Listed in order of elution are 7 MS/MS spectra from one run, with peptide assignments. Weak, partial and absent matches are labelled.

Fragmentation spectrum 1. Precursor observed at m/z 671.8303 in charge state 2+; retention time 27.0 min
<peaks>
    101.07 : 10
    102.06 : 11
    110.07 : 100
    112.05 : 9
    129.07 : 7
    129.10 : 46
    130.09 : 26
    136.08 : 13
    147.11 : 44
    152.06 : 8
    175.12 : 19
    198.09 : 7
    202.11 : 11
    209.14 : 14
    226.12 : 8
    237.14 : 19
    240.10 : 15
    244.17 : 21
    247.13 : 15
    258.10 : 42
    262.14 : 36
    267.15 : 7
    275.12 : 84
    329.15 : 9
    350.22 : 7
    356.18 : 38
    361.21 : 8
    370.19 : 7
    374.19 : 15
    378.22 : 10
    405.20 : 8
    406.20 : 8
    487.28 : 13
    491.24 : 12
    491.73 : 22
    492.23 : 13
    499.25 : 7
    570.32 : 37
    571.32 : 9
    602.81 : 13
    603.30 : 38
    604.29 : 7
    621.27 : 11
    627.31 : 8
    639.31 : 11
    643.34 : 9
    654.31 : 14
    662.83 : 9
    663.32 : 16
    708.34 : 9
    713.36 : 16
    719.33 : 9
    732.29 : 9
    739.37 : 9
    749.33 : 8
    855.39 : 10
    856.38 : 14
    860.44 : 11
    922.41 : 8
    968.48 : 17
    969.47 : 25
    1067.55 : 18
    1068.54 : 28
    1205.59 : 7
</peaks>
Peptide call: HHVLHDQN(+0.98)VDK
Match confidence: 50%
Runners-up: HHVLHDQ(+0.98)NVDK 45%
Peak annotations, assuming the first:
<peaks>
    101.07 : 10 (Q immonium)
    102.06 : 11 (?)
    110.07 : 100 (H immonium)
    112.05 : 9 (?)
    129.07 : 7 (?)
    129.10 : 46 (y1-H2O)
    130.09 : 26 (y1-NH3)
    136.08 : 13 (?)
    147.11 : 44 (y1)
    152.06 : 8 (?)
    175.12 : 19 (?)
    198.09 : 7 (?)
    202.11 : 11 (?)
    209.14 : 14 (int HV-CO)
    226.12 : 8 (?)
    237.14 : 19 (int HV)
    240.10 : 15 (?)
    244.17 : 21 (?)
    247.13 : 15 (a2)
    258.10 : 42 (?)
    262.14 : 36 (y2)
    267.15 : 7 (?)
    275.12 : 84 (b2)
    329.15 : 9 (?)
    350.22 : 7 (int HVL)
    356.18 : 38 (b3-H2O)
    361.21 : 8 (y3)
    370.19 : 7 (b6++)
    374.19 : 15 (b3)
    378.22 : 10 (?)
    405.20 : 8 (?)
    406.20 : 8 (?)
    487.28 : 13 (b4)
    491.24 : 12 (?)
    491.73 : 22 (b8++)
    492.23 : 13 (?)
    499.25 : 7 (?)
    570.32 : 37 (?)
    571.32 : 9 (?)
    602.81 : 13 (?)
    603.30 : 38 (y10++)
    604.29 : 7 (y5)
    621.27 : 11 (?)
    627.31 : 8 (?)
    639.31 : 11 (?)
    643.34 : 9 (?)
    654.31 : 14 (?)
    662.83 : 9 (prec-H2O++)
    663.32 : 16 (prec-NH3++)
    708.34 : 9 (?)
    713.36 : 16 (?)
    719.33 : 9 (y6)
    732.29 : 9 (?)
    739.37 : 9 (b6)
    749.33 : 8 (?)
    855.39 : 10 (?)
    856.38 : 14 (y7)
    860.44 : 11 (?)
    922.41 : 8 (?)
    968.48 : 17 (?)
    969.47 : 25 (y8)
    1067.55 : 18 (?)
    1068.54 : 28 (y9)
    1205.59 : 7 (y10)
</peaks>

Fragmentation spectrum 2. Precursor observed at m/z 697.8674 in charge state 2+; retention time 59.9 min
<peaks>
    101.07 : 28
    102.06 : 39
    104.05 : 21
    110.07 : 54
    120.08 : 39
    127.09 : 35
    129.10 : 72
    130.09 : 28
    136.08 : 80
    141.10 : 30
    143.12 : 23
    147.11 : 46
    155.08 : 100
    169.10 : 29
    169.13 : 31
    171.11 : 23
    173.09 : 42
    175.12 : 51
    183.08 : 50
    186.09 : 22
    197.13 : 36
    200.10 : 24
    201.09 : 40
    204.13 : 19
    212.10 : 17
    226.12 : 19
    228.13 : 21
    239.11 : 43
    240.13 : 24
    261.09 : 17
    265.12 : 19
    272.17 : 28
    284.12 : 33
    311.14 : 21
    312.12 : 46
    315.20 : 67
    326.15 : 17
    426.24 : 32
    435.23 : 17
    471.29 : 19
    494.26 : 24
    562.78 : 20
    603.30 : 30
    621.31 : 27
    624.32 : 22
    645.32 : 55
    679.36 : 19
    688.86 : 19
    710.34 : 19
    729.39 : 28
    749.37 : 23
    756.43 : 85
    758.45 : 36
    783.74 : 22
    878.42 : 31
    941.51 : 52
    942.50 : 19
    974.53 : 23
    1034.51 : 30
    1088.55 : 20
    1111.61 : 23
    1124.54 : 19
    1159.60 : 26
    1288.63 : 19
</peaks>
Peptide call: GPQ(+0.98)GLGQPSGSLPAK
Match confidence: 85%
Peak annotations:
<peaks>
    101.07 : 28 (Q immonium)
    102.06 : 39 (?)
    104.05 : 21 (?)
    110.07 : 54 (?)
    120.08 : 39 (?)
    127.09 : 35 (a2)
    129.10 : 72 (y1-H2O)
    130.09 : 28 (y1-NH3)
    136.08 : 80 (?)
    141.10 : 30 (?)
    143.12 : 23 (?)
    147.11 : 46 (y1)
    155.08 : 100 (b2)
    169.10 : 29 (?)
    169.13 : 31 (?)
    171.11 : 23 (?)
    173.09 : 42 (?)
    175.12 : 51 (?)
    183.08 : 50 (?)
    186.09 : 22 (?)
    197.13 : 36 (?)
    200.10 : 24 (?)
    201.09 : 40 (?)
    204.13 : 19 (?)
    212.10 : 17 (?)
    226.12 : 19 (?)
    228.13 : 21 (int GLG)
    239.11 : 43 (?)
    240.13 : 24 (?)
    261.09 : 17 (?)
    265.12 : 19 (?)
    272.17 : 28 (?)
    284.12 : 33 (b3)
    311.14 : 21 (?)
    312.12 : 46 (?)
    315.20 : 67 (y3)
    326.15 : 17 (?)
    426.24 : 32 (?)
    435.23 : 17 (?)
    471.29 : 19 (?)
    494.26 : 24 (?)
    562.78 : 20 (?)
    603.30 : 30 (?)
    621.31 : 27 (?)
    624.32 : 22 (?)
    645.32 : 55 (?)
    679.36 : 19 (?)
    688.86 : 19 (prec-H2O++)
    710.34 : 19 (?)
    729.39 : 28 (?)
    749.37 : 23 (?)
    756.43 : 85 (y8)
    758.45 : 36 (?)
    783.74 : 22 (?)
    878.42 : 31 (?)
    941.51 : 52 (y10)
    942.50 : 19 (?)
    974.53 : 23 (?)
    1034.51 : 30 (?)
    1088.55 : 20 (?)
    1111.61 : 23 (y12)
    1124.54 : 19 (?)
    1159.60 : 26 (?)
    1288.63 : 19 (?)
</peaks>

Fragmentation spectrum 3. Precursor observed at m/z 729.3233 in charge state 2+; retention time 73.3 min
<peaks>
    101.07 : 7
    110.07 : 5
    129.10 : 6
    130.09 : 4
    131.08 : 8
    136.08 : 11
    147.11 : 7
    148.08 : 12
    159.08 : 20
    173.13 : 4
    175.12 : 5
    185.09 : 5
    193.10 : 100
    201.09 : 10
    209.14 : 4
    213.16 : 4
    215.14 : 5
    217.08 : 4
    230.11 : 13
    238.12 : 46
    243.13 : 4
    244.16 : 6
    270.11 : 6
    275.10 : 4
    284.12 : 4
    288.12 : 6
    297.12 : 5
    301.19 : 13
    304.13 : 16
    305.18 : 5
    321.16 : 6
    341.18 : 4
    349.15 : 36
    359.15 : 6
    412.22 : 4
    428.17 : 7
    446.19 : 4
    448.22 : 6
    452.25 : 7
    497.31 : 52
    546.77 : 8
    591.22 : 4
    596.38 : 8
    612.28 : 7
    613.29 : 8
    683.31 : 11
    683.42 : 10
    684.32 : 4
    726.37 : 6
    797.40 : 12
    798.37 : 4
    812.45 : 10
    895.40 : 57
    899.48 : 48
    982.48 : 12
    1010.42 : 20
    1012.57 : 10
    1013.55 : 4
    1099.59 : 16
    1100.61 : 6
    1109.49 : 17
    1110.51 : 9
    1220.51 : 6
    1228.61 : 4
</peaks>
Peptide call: (+57.02)-YQVDPDAC(+57.02)FSAK
Match confidence: 75%
Peak annotations:
<peaks>
    101.07 : 7 (Q immonium)
    110.07 : 5 (?)
    129.10 : 6 (y1-H2O)
    130.09 : 4 (y1-NH3)
    131.08 : 8 (?)
    136.08 : 11 (Y immonium)
    147.11 : 7 (y1)
    148.08 : 12 (?)
    159.08 : 20 (?)
    173.13 : 4 (?)
    175.12 : 5 (?)
    185.09 : 5 (?)
    193.10 : 100 (a1)
    201.09 : 10 (?)
    209.14 : 4 (?)
    213.16 : 4 (?)
    215.14 : 5 (?)
    217.08 : 4 (?)
    230.11 : 13 (?)
    238.12 : 46 (?)
    243.13 : 4 (?)
    244.16 : 6 (?)
    270.11 : 6 (?)
    275.10 : 4 (?)
    284.12 : 4 (int PDA)
    288.12 : 6 (?)
    297.12 : 5 (?)
    301.19 : 13 (?)
    304.13 : 16 (?)
    305.18 : 5 (y3)
    321.16 : 6 (a2)
    341.18 : 4 (?)
    349.15 : 36 (b2)
    359.15 : 6 (?)
    412.22 : 4 (?)
    428.17 : 7 (?)
    446.19 : 4 (?)
    448.22 : 6 (b3)
    452.25 : 7 (y4)
    497.31 : 52 (?)
    546.77 : 8 (?)
    591.22 : 4 (int PDAC(+57.02)F)
    596.38 : 8 (?)
    612.28 : 7 (y5)
    613.29 : 8 (?)
    683.31 : 11 (?)
    683.42 : 10 (?)
    684.32 : 4 (?)
    726.37 : 6 (?)
    797.40 : 12 (?)
    798.37 : 4 (?)
    812.45 : 10 (?)
    895.40 : 57 (y8)
    899.48 : 48 (?)
    982.48 : 12 (?)
    1010.42 : 20 (y9)
    1012.57 : 10 (?)
    1013.55 : 4 (?)
    1099.59 : 16 (?)
    1100.61 : 6 (?)
    1109.49 : 17 (y10)
    1110.51 : 9 (?)
    1220.51 : 6 (y11-NH3)
    1228.61 : 4 (?)
</peaks>

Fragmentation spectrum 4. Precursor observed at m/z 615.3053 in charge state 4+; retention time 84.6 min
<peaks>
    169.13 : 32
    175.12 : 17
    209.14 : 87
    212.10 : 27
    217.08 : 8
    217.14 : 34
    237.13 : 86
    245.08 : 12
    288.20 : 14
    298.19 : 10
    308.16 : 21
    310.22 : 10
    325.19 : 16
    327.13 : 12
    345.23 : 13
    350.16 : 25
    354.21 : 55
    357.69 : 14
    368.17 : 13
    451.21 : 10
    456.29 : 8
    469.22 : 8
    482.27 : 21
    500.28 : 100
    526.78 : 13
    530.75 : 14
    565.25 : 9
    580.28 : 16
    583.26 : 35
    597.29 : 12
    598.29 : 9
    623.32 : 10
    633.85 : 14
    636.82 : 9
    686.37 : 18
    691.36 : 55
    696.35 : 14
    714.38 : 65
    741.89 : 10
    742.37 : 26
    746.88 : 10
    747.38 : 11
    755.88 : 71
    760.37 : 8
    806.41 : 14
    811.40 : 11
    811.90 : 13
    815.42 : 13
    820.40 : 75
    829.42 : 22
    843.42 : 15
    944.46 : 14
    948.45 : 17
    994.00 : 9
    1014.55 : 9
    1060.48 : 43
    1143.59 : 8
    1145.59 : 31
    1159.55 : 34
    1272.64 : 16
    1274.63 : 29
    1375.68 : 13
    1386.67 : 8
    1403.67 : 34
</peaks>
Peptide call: QITELENGGEILNETRSFDYK picked at isotope +2
Match confidence: 55%
Peak annotations:
<peaks>
    169.13 : 32 (?)
    175.12 : 17 (?)
    209.14 : 87 (?)
    212.10 : 27 (?)
    217.08 : 8 (?)
    217.14 : 34 (?)
    237.13 : 86 (?)
    245.08 : 12 (?)
    288.20 : 14 (?)
    298.19 : 10 (?)
    308.16 : 21 (?)
    310.22 : 10 (?)
    325.19 : 16 (b3-H2O)
    327.13 : 12 (?)
    345.23 : 13 (?)
    350.16 : 25 (?)
    354.21 : 55 (?)
    357.69 : 14 (?)
    368.17 : 13 (?)
    451.21 : 10 (?)
    456.29 : 8 (?)
    469.22 : 8 (?)
    482.27 : 21 (?)
    500.28 : 100 (?)
    526.78 : 13 (?)
    530.75 : 14 (?)
    565.25 : 9 (?)
    580.28 : 16 (y9++)
    583.26 : 35 (?)
    597.29 : 12 (?)
    598.29 : 9 (?)
    623.32 : 10 (?)
    633.85 : 14 (?)
    636.82 : 9 (y10++)
    686.37 : 18 (?)
    691.36 : 55 (?)
    696.35 : 14 (b6-H2O)
    714.38 : 65 (b6)
    741.89 : 10 (?)
    742.37 : 26 (?)
    746.88 : 10 (?)
    747.38 : 11 (?)
    755.88 : 71 (?)
    760.37 : 8 (?)
    806.41 : 14 (?)
    811.40 : 11 (b7-NH3)
    811.90 : 13 (?)
    815.42 : 13 (y6)
    820.40 : 75 (?)
    829.42 : 22 (?)
    843.42 : 15 (?)
    944.46 : 14 (?)
    948.45 : 17 (?)
    994.00 : 9 (?)
    1014.55 : 9 (?)
    1060.48 : 43 (?)
    1143.59 : 8 (?)
    1145.59 : 31 (?)
    1159.55 : 34 (y9)
    1272.64 : 16 (y10)
    1274.63 : 29 (?)
    1375.68 : 13 (?)
    1386.67 : 8 (?)
    1403.67 : 34 (?)
</peaks>

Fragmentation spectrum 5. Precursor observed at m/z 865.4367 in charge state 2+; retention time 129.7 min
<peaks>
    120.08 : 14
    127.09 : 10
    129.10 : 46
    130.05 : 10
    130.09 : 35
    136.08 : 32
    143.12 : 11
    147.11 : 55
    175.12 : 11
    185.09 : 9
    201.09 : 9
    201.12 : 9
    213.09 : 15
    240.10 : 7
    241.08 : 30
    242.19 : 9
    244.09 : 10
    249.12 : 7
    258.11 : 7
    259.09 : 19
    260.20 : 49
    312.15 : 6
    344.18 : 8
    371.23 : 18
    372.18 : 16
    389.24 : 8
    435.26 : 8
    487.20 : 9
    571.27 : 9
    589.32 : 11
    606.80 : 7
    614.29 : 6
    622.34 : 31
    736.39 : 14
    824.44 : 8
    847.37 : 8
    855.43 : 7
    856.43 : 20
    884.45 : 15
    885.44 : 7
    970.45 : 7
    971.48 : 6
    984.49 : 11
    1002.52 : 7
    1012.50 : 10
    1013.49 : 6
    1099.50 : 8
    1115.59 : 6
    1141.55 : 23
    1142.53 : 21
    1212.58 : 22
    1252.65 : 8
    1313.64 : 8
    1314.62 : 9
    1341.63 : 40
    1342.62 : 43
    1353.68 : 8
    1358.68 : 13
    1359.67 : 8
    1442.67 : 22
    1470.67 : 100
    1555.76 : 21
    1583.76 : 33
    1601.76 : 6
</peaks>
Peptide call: C(+57.02)IMVTLQH(+57.02)TAEEIK
Match confidence: 75%
Peak annotations:
<peaks>
    120.08 : 14 (?)
    127.09 : 10 (?)
    129.10 : 46 (y1-H2O)
    130.05 : 10 (?)
    130.09 : 35 (y1-NH3)
    136.08 : 32 (?)
    143.12 : 11 (?)
    147.11 : 55 (y1)
    175.12 : 11 (?)
    185.09 : 9 (?)
    201.09 : 9 (int AE)
    201.12 : 9 (int VT)
    213.09 : 15 (?)
    240.10 : 7 (?)
    241.08 : 30 (int EE-H2O)
    242.19 : 9 (y2-H2O)
    244.09 : 10 (?)
    249.12 : 7 (?)
    258.11 : 7 (?)
    259.09 : 19 (int EE)
    260.20 : 49 (y2)
    312.15 : 6 (?)
    344.18 : 8 (?)
    371.23 : 18 (y3-H2O)
    372.18 : 16 (int EEI)
    389.24 : 8 (y3)
    435.26 : 8 (?)
    487.20 : 9 (?)
    571.27 : 9 (?)
    589.32 : 11 (y5)
    606.80 : 7 (b10++)
    614.29 : 6 (?)
    622.34 : 31 (?)
    736.39 : 14 (?)
    824.44 : 8 (?)
    847.37 : 8 (?)
    855.43 : 7 (?)
    856.43 : 20 (prec-H2O++)
    884.45 : 15 (y7)
    885.44 : 7 (?)
    970.45 : 7 (?)
    971.48 : 6 (?)
    984.49 : 11 (?)
    1002.52 : 7 (?)
    1012.50 : 10 (y8)
    1013.49 : 6 (?)
    1099.50 : 8 (?)
    1115.59 : 6 (?)
    1141.55 : 23 (b9)
    1142.53 : 21 (?)
    1212.58 : 22 (b10)
    1252.65 : 8 (?)
    1313.64 : 8 (a11)
    1314.62 : 9 (?)
    1341.63 : 40 (b11)
    1342.62 : 43 (?)
    1353.68 : 8 (?)
    1358.68 : 13 (?)
    1359.67 : 8 (?)
    1442.67 : 22 (a12)
    1470.67 : 100 (b12)
    1555.76 : 21 (a13)
    1583.76 : 33 (b13)
    1601.76 : 6 (?)
</peaks>

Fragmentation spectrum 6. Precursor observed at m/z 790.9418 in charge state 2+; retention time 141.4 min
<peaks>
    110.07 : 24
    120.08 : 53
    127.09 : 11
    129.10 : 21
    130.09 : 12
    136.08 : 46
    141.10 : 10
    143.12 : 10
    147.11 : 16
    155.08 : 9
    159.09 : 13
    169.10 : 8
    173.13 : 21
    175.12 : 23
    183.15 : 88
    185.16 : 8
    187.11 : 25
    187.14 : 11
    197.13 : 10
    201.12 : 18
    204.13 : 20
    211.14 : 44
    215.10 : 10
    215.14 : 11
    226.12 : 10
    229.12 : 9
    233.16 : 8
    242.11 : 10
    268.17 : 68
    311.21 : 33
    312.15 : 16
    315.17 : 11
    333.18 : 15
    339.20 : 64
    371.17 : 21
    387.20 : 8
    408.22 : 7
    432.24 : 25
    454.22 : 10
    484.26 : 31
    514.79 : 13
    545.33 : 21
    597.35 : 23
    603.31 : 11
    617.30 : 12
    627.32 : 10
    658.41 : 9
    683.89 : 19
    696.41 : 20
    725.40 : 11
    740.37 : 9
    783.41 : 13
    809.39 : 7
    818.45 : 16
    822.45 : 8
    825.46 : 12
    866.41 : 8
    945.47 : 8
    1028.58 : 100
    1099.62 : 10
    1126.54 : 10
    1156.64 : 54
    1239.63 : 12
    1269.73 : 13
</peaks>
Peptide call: DVPLGAPLC(+57.02)IIVE(+57.02)K
Match confidence: 70%
Runners-up: DVPLGAPLC(+57.02)IIVEK(+57.02) 5%
Peak annotations, assuming the first:
<peaks>
    110.07 : 24 (?)
    120.08 : 53 (?)
    127.09 : 11 (?)
    129.10 : 21 (y1-H2O)
    130.09 : 12 (y1-NH3)
    136.08 : 46 (?)
    141.10 : 10 (?)
    143.12 : 10 (?)
    147.11 : 16 (y1)
    155.08 : 9 (?)
    159.09 : 13 (?)
    169.10 : 8 (?)
    173.13 : 21 (?)
    175.12 : 23 (?)
    183.15 : 88 (?)
    185.16 : 8 (?)
    187.11 : 25 (a2)
    187.14 : 11 (?)
    197.13 : 10 (?)
    201.12 : 18 (?)
    204.13 : 20 (?)
    211.14 : 44 (?)
    215.10 : 10 (b2)
    215.14 : 11 (?)
    226.12 : 10 (int GAP)
    229.12 : 9 (?)
    233.16 : 8 (?)
    242.11 : 10 (?)
    268.17 : 68 (int PLG)
    311.21 : 33 (?)
    312.15 : 16 (b3)
    315.17 : 11 (y2-H2O)
    333.18 : 15 (y2)
    339.20 : 64 (int PLGA)
    371.17 : 21 (int PLC(+57.02))
    387.20 : 8 (int LC(+57.02)I)
    408.22 : 7 (?)
    432.24 : 25 (y3)
    454.22 : 10 (?)
    484.26 : 31 (int PLC(+57.02)I)
    514.79 : 13 (y8++)
    545.33 : 21 (y4)
    597.35 : 23 (int PLC(+57.02)II)
    603.31 : 11 (?)
    617.30 : 12 (?)
    627.32 : 10 (?)
    658.41 : 9 (y5)
    683.89 : 19 (y12++)
    696.41 : 20 (int PLC(+57.02)IIV)
    725.40 : 11 (?)
    740.37 : 9 (?)
    783.41 : 13 (?)
    809.39 : 7 (?)
    818.45 : 16 (y6)
    822.45 : 8 (?)
    825.46 : 12 (?)
    866.41 : 8 (?)
    945.47 : 8 (?)
    1028.58 : 100 (y8)
    1099.62 : 10 (y9)
    1126.54 : 10 (?)
    1156.64 : 54 (y10)
    1239.63 : 12 (?)
    1269.73 : 13 (y11)
</peaks>

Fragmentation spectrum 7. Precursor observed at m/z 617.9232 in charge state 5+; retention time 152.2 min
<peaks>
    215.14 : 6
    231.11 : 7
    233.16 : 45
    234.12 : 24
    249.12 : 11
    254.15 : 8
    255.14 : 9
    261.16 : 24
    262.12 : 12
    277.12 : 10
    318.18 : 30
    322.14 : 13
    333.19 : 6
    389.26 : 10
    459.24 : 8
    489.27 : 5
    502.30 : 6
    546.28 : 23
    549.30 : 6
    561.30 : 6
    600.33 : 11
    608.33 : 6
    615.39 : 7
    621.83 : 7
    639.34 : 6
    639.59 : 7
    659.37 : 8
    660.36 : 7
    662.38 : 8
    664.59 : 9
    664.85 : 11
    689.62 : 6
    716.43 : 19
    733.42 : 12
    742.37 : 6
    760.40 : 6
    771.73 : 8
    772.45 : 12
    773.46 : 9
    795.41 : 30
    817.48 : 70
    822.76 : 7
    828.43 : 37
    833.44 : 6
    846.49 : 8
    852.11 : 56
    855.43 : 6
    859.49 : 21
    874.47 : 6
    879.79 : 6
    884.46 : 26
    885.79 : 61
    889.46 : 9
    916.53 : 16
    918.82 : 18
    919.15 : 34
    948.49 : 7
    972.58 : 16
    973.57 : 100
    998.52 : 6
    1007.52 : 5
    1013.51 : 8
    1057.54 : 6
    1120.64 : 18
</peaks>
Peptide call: GAAMVTAVAYRLAEQHRQIEETLSHFR picked at isotope +1
Match confidence: 90%
Peak annotations:
<peaks>
    215.14 : 6 (?)
    231.11 : 7 (?)
    233.16 : 45 (?)
    234.12 : 24 (?)
    249.12 : 11 (?)
    254.15 : 8 (?)
    255.14 : 9 (?)
    261.16 : 24 (?)
    262.12 : 12 (?)
    277.12 : 10 (?)
    318.18 : 30 (?)
    322.14 : 13 (?)
    333.19 : 6 (?)
    389.26 : 10 (?)
    459.24 : 8 (y3)
    489.27 : 5 (?)
    502.30 : 6 (?)
    546.28 : 23 (y4)
    549.30 : 6 (?)
    561.30 : 6 (?)
    600.33 : 11 (?)
    608.33 : 6 (?)
    615.39 : 7 (?)
    621.83 : 7 (?)
    639.34 : 6 (?)
    639.59 : 7 (?)
    659.37 : 8 (y5)
    660.36 : 7 (?)
    662.38 : 8 (?)
    664.59 : 9 (?)
    664.85 : 11 (?)
    689.62 : 6 (?)
    716.43 : 19 (?)
    733.42 : 12 (?)
    742.37 : 6 (?)
    760.40 : 6 (y6)
    771.73 : 8 (y18+++)
    772.45 : 12 (?)
    773.46 : 9 (?)
    795.41 : 30 (y19+++)
    817.48 : 70 (?)
    822.76 : 7 (?)
    828.43 : 37 (y20+++)
    833.44 : 6 (?)
    846.49 : 8 (?)
    852.11 : 56 (y21+++)
    855.43 : 6 (?)
    859.49 : 21 (?)
    874.47 : 6 (?)
    879.79 : 6 (?)
    884.46 : 26 (?)
    885.79 : 61 (y22+++)
    889.46 : 9 (y7)
    916.53 : 16 (?)
    918.82 : 18 (y23+++)
    919.15 : 34 (y23+++ isotope)
    948.49 : 7 (?)
    972.58 : 16 (?)
    973.57 : 100 (?)
    998.52 : 6 (?)
    1007.52 : 5 (?)
    1013.51 : 8 (?)
    1057.54 : 6 (?)
    1120.64 : 18 (?)
</peaks>

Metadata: Source organism: Mus musculus. Recorded for this sample: genotype: wild type. Digested with trypsin. The fragmentation method was HCD, and the measurements were made on Q Exactive Plus.